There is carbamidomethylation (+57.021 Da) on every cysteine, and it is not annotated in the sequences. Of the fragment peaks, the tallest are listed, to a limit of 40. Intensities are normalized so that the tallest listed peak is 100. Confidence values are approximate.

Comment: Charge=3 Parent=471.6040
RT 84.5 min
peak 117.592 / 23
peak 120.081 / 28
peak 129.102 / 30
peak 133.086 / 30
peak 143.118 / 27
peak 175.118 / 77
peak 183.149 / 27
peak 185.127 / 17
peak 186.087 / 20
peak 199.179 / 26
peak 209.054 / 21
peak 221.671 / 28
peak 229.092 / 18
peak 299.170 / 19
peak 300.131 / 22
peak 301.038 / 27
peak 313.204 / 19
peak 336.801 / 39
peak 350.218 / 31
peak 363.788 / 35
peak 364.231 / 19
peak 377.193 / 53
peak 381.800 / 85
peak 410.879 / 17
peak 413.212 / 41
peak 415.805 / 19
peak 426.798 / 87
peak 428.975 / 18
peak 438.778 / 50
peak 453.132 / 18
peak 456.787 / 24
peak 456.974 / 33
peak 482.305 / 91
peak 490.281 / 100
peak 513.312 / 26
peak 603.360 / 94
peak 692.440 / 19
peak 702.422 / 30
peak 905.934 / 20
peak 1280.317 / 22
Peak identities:
ion	m/z
y1 +R	175.12
y3 +AM	377.19
y4 +L	490.28
y5 +L	603.36
y6 +V	702.42
b4	413.21
int(NAI)	299.17
Likeliest peptide: INNAIGQVLLAMR (high, 99%)
Mods: none
Explained intensity: 29%
Cleavages seen: 6 of 12
Protein match: Tryptophan synthase beta chain (trpB, A0A0K2GDL4)
Residues: 73-85
Organism: Nitrospira moscoviensis
Measured neutral mass: 1411.790 Da

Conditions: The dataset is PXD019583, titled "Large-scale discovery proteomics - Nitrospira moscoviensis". The sample derives from Nitrospira moscoviensis. The sample: run type: fraction series; strain: M-1; genome: NZ_CP011801.1; material: cells; medium: NOB mineral salts medium with nitrite; setting: membrane bioreactor, steady state; extract: soluble protein fraction, high pH reversed-phase fractionated; fraction: high pH fraction 8. Digested with trypsin. Run on Q Exactive.